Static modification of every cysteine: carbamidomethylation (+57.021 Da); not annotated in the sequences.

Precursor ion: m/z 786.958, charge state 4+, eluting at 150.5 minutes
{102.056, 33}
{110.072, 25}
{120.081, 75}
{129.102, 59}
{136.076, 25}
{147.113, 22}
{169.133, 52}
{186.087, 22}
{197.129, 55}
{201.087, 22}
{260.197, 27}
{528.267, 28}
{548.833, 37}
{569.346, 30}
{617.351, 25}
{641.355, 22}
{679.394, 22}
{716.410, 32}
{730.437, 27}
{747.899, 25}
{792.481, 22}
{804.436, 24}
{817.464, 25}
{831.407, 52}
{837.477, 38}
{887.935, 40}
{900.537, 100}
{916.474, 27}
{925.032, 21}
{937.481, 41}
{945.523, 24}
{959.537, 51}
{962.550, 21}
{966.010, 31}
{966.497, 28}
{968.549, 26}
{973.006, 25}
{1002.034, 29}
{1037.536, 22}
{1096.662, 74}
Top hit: LRALDFTQW[+3.9949]LM[+15.9949]VLKISLPVIGLDELLK (85%)
PTMs: oxidation to kynurenine on W9 and oxidation on M11; Chemical formula: C147H246N34O39S; Theoretical neutral mass: 3143.8032 Da
Explained peaks: 102.056 = immonium E, 120.081 = immonium F, 129.102 = y1-H2O+, 147.113 = y1+, 169.133 = int. PV-CO, 197.129 = int. PV, 260.197 = y2+, 548.833 = y10++, 569.346 = b5+, 617.351 = y5+, 716.410 = b6+, 730.437 = y6+, 747.899 = b12++, 804.436 = b13++, 817.464 = b7+, 900.537 = y8+, 925.032 = b15++, 945.523 = b8+, 959.537 = b16-H2O++, 962.550 = b25+++, 968.549 = b16++, 1096.662 = y10+

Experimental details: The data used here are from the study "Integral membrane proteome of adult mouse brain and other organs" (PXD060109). The sample was taken from Mus musculus. Label-free quantitative proteomics of integral membrane fractions from brain and other organs of adult wild-type mice, used to compare the abundance of calcium transport systems (PMCA, NCX, SERCA) across tissues. There is one run per tissue. Experimental condition: genotype: wild type; material: skeletal muscle; extract: integral membrane fraction (carbonate-extracted); time: adult. Digest: trypsin.